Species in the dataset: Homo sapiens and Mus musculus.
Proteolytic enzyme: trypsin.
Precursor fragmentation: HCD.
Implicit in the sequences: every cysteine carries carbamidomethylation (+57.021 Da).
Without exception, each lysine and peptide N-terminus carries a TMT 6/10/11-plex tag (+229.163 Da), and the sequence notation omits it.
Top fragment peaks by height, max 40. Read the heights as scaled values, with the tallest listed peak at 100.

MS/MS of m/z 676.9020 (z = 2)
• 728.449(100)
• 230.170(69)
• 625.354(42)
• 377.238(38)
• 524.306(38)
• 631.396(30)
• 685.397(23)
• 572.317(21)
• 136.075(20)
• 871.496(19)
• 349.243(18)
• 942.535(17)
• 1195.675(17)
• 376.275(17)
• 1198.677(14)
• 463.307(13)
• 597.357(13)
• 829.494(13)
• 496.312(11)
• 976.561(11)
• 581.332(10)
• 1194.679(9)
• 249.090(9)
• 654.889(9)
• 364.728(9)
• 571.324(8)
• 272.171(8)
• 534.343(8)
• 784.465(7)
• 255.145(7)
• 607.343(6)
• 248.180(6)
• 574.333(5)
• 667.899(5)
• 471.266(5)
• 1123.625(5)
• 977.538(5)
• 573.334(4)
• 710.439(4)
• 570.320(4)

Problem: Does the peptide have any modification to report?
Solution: None to report.

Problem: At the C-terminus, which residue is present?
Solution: K, lysine.

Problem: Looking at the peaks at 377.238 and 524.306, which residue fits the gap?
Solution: The distance between the peaks is 147.068, which fits the residue mass of phenylalanine (F), 147.068.

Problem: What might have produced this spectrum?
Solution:
* FFTPPASK 99%

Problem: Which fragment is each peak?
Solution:
intact tag 230.170
a1 349.243
y5++ 364.728
y1 376.275
b1 377.238
y2 463.307
a2 496.312
b2 524.306
y3 534.343
a3 597.357
b3-H2O 607.343
b3 625.354
y4 631.396
precursor-H2O++ 667.899
y5-H2O 710.439
y5 728.449
y6 829.494
y7 976.561

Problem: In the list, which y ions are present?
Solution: y1, y2, y3, y4, y5, y6 and y7.

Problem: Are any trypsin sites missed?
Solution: The peptide contains none.

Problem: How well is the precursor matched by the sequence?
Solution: The m/z calculates to 676.9026, so the error is -0.8 ppm.